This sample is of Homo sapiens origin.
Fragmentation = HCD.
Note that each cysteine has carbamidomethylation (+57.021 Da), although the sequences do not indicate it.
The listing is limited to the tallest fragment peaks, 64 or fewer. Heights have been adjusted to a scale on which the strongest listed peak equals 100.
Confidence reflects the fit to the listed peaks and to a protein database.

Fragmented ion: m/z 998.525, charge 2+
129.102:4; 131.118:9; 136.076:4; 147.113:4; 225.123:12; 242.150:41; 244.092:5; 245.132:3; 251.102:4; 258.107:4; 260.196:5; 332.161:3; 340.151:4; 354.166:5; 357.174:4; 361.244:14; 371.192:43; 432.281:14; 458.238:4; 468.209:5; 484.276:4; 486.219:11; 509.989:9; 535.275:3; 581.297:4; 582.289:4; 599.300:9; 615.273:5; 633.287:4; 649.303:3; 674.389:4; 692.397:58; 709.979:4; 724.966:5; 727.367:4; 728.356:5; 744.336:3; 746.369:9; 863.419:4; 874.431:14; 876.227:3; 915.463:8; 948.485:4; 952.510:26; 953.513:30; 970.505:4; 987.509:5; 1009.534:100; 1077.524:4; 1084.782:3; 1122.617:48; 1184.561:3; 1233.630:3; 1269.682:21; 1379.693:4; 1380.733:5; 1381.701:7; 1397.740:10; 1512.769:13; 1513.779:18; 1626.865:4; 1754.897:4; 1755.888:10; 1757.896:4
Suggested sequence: LQELDQFLGPYPYATLK [firm]
Monoisotopic mass: 1995.0353 Da
Backbone bonds with an ion: 13 of 16
Protein match: Protein AAR2 homolog (AAR2, Q9Y312)
Taxon: Homo sapiens
Order not fixed by the main ion series: L1-Q2, P10-Y11, P12-Y13
Marked peaks: 129.10: y(1)-H2O; 136.08: Imm-Y; 147.11: y(1); 225.12: b(2)-NH3; 242.15: b(2); 244.09: int(DQ); 258.11: int(QE); 260.20: y(2); 332.16: int(PYA); 354.17: b(3)-NH3; 357.17: int(LDQ); 361.24: y(3); 371.19: b(3); 432.28: y(4); 484.28: b(4); 486.22: int(QELD); 581.30: b(5)-H2O; 599.30: b(5); 674.39: y(6)-H2O; 692.40: y(6); 727.37: b(6); 874.43: b(7); 952.51: y(8); 953.51: y(8) isotope; 987.51: b(8); 1009.53: y(9); 1122.62: y(10); 1269.68: y(11); 1397.74: y(12); 1512.77: y(13); 1513.78: y(13) isotope; 1754.90: y(15)